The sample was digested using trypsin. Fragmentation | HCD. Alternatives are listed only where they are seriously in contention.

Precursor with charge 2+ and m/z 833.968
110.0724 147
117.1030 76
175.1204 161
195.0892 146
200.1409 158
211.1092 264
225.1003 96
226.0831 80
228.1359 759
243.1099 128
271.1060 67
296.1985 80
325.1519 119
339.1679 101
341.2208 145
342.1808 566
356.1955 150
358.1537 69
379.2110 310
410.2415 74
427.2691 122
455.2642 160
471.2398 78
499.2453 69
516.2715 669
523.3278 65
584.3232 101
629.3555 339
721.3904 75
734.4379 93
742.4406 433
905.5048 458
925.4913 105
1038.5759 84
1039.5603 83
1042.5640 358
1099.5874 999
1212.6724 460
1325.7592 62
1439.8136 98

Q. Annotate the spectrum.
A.
mz,ion
1099.5874,y9
228.1359,b2
516.2715,y4
342.1808,b3
1212.6724,y10
905.5048,y7
742.4406,y6
1042.5640,y8
629.3555,y5
379.2110,y3
211.1092,b2-NH3
175.1204,y1
455.2642,b4
200.1409,a2
356.1955,int. QNL
110.0724,immonium H
195.0892,int. GH
341.2208,int. NLL
243.1099,int. QN
427.2691,a4
325.1519,b3-NH3
925.4913,b8
1038.5759,b9
471.2398,int. LGHY
358.1537,int. GHY
499.2453,y4-NH3
1325.7592,y11

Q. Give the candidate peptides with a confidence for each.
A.
* VQNLLGHYLIHGFR, confident, 99%